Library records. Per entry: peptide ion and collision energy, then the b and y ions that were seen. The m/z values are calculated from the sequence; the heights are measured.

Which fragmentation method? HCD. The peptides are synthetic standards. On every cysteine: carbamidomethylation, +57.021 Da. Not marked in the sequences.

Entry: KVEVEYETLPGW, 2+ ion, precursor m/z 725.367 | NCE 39
[359.171,100.0] y3
[262.119,56.1] y2
[205.097,38.8] y1
[357.213,8.6] b3
[585.324,7.2] b5
[456.282,6.2] b4
[748.388,5.9] b6
[877.430,4.6] b7
[978.478,4.1] b8
[228.171,3.2] b2
[472.255,2.3] y4
[1091.562,1.7] b9

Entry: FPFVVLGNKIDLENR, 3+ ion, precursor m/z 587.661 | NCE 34
[245.128,100.0] b2
[646.315,66.8] y5
[635.859,56.8] y11++
[586.325,47.3] y10++
[685.394,44.5] y12++
[758.928,40.8] y13++
[531.289,37.6] y4
[289.162,32.0] y2
[529.783,29.7] y9++
[1058.559,20.8] y9
[392.197,18.3] b3
[807.454,12.2] y14++
[418.204,11.3] y3
[444.251,11.2] y7++
[1171.643,11.2] y10
[491.265,10.4] b4
[175.119,9.1] y1
[887.495,6.2] y7
[501.272,6.0] y8++
[590.334,5.9] b5
[1270.711,5.0] y11
[1001.537,4.2] y8
[703.418,2.5] b6
[380.203,1.6] y6++
[874.482,1.3] b8
[615.848,0.7] b11++
[558.334,0.7] b10++
[1369.780,0.6] y12
[266.148,0.3] y4++
[736.911,0.2] b13++

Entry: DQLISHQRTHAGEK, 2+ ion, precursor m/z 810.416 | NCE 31
[737.363,100.0] b13++
[244.093,86.0] b2
[1150.571,85.3] y10
[357.177,74.8] b3
[752.903,70.5] y13++
[404.214,39.0] y4
[575.789,33.4] y10++
[1063.539,33.0] y9
[333.177,33.0] y3
[1216.618,32.8] b10
[1263.655,32.7] y11
[926.480,29.4] y8
[688.873,29.3] y12++
[632.331,25.3] y11++
[644.331,22.5] b11++
[1287.655,21.1] b11
[541.273,17.3] y5
[798.422,13.7] y7
[608.813,12.2] b10++
[1344.677,11.7] b12

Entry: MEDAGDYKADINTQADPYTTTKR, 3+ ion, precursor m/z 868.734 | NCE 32
[866.473,100.0] y7
[433.740,32.0] y7++
[1052.537,23.4] y9
[981.500,20.1] y8
[376.117,18.9] b3
[261.090,18.1] b2
[606.357,13.7] y5
[769.420,9.8] y6
[175.119,9.1] y1
[1096.425,7.4] b10
[1180.596,6.8] y10
[1172.556,5.9] y21++
[505.309,5.7] y4
[1209.509,5.5] b11
[993.500,4.5] y17++
[1281.643,4.5] y11
[1079.524,4.4] y19++
[712.804,4.3] b13++
[491.254,4.3] y8++
[1323.552,4.1] b12
[447.154,3.9] b4
[619.203,3.2] b6
[1395.686,3.0] y12
[911.968,2.9] y16++
[641.325,2.6] y11++
[404.262,2.5] y3
[782.266,2.5] b7
[504.176,2.3] b5
[1115.043,2.3] y20++
[526.772,2.2] y9++
[1424.600,2.1] b13
[1694.834,2.0] y15
[1738.722,2.0] b16
[548.716,1.9] b10++
[1237.078,1.8] y22++
[303.214,1.7] y2
[812.351,1.5] b15++
[754.889,1.3] y13++
[910.361,1.3] b8
[698.347,1.2] y12++
[1508.770,1.2] y13
[662.280,1.2] b12++
[590.801,0.9] y10++
[847.921,0.8] y15++
[385.214,0.7] y6++
[303.682,0.6] y5++

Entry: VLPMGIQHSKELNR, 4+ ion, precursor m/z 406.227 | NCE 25
[470.582,100.0] y12+++
[591.323,52.8] y10++
[656.843,36.3] y11++
[213.160,26.5] b2
[442.241,9.3] y7++
[746.416,5.9] y6
[438.231,5.1] y11+++
[508.277,4.9] y13+++
[531.289,4.4] y4
[659.383,3.6] y5
[373.711,3.4] y6++
[175.119,3.2] y1
[506.270,3.1] y8++
[402.246,3.0] y3
[883.474,2.8] y7
[562.812,2.7] y9++
[394.551,2.6] y10+++
[705.370,2.1] y12++
[289.162,0.9] y2
[295.163,0.8] y7+++
[330.195,0.7] y5++
[611.359,0.6] b6
[1011.533,0.6] y8
[310.213,0.3] b3

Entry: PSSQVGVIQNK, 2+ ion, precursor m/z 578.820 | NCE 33
[658.388,100.0] y6
[400.183,52.0] b4
[757.457,44.8] y7
[185.092,44.1] b2
[972.547,43.5] y9
[1059.579,42.8] y10
[502.298,42.7] y4
[261.156,40.0] y2
[389.214,32.4] y3
[499.251,29.6] b5
[655.341,20.6] b7
[147.113,15.2] y1
[272.124,12.8] b3
[601.367,10.9] y5
[556.273,10.1] b6
[885.515,9.5] y8
[768.425,9.3] b8
[896.484,3.8] b9
[443.261,1.6] y8++
[486.777,1.5] y9++

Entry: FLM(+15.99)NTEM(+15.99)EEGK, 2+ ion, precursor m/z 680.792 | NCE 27
[550.715,100.0] y9++
[953.388,86.9] y8
[1100.423,64.2] y9
[261.160,52.2] b2
[204.134,45.6] y2
[408.195,44.5] b3
[607.257,43.9] y10++
[147.113,38.0] y1
[839.345,31.9] y7
[462.219,19.0] y4
[623.286,17.5] b5

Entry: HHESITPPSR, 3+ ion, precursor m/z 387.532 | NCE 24
[456.257,100.0] y4
[228.632,36.4] y4++
[359.204,35.4] y3
[491.200,26.5] b4
[353.169,19.5] b6++
[604.284,18.3] b5
[557.304,17.2] y5
[275.125,13.2] b2
[246.104,7.6] b4++
[279.156,5.3] y5++
[404.168,4.5] b3
[705.331,4.1] b6
[302.646,3.3] b5++
[175.119,2.7] y1
[401.696,1.5] b7++
[262.151,1.1] y2
[180.106,0.8] y3++
[670.388,0.7] y6
[202.587,0.4] b3++
[450.222,0.3] b8++
[138.066,0.3] b2++
[757.420,0.1] y7
[335.698,0.1] y6++

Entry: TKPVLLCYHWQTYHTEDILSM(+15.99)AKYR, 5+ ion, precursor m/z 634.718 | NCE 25
[230.150,100.0] b2
[915.437,58.0] y21+++
[877.742,23.0] y20+++
[732.349,22.6] y17+++
[840.047,19.5] y19+++
[771.382,13.4] y6
[948.460,12.4] y22+++
[740.367,11.6] y12++
[621.313,10.5] y10++
[671.837,9.3] y11++
[764.392,8.2] b12++
[884.466,7.9] y7
[686.663,7.4] y16+++
[686.668,7.4] b16+++
[556.792,6.2] y9++
[556.800,6.2] b9++
[1029.491,5.6] y16++
[1029.499,5.6] b16++
[872.422,5.5] y14++
[499.279,4.9] y8++
[684.350,4.6] y5
[175.119,4.6] y1
[537.314,4.5] y4
[786.704,4.2] y18+++
[493.914,3.7] y12+++
[442.737,3.4] y7++
[386.195,3.0] y6++
[548.268,2.9] y13+++
[338.182,2.4] y2

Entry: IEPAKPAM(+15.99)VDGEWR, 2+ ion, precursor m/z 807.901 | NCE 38
[547.262,100.0] y4
[1076.483,65.1] y9
[361.198,51.6] y2
[243.134,36.4] b2
[175.119,23.2] y1
[602.793,20.1] y10++
[761.358,15.9] y6
[538.745,13.4] y9++
[662.289,11.6] y5
[979.430,7.7] y8
[908.393,6.0] y7
[340.187,5.8] b3
[686.838,5.3] y12++
[638.311,2.0] y11++
[1204.578,1.9] y10
[411.224,1.8] b4